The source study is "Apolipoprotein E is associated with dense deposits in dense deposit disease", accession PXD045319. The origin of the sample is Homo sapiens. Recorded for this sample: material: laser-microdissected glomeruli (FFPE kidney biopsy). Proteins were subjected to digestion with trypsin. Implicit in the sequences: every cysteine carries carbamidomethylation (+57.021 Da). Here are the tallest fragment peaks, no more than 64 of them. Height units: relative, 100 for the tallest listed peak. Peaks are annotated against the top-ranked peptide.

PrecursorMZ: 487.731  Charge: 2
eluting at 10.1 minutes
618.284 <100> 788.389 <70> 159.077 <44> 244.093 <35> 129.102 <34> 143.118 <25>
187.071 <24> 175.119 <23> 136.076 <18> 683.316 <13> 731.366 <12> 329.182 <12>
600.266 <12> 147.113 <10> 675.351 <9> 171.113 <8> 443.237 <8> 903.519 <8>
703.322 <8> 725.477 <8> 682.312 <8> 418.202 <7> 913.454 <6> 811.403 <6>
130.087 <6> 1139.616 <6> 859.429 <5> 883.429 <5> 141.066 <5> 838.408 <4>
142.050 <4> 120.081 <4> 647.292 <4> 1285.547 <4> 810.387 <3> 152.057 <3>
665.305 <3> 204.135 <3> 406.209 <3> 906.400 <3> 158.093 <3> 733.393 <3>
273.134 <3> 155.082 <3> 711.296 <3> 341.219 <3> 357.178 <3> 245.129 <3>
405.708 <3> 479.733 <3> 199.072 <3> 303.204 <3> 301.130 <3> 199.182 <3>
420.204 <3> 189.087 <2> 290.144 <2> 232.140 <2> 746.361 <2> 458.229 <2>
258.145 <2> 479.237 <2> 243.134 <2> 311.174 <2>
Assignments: 143.118 -> internal GI-CO; 158.093 -> y1-NH3+; 159.077 -> a2+; 171.113 -> internal GI; 175.119 -> y1+; 187.071 -> b2+; 243.134 -> internal IE; 244.093 -> b3+; 290.144 -> y2+; 301.130 -> y5-NH3++; 329.182 -> a4+; 357.178 -> b4+; 418.202 -> y3+; 600.266 -> y5-H2O+; 618.284 -> y5+; 731.366 -> y6+; 788.389 -> y7+; 859.429 -> y8+
Shortlist:
  N[Deamidated]AGIEAQDR	firm, 99%
Modifications: deamidation on N1; Cleavages seen: 7 of 8; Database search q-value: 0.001; Protein match: Isoform 2 of Synaptopodin (SYNPO, Q8N3V7-2); Observed mass: 973.447 Da; Residues whose order the peaks leave open: E5-A6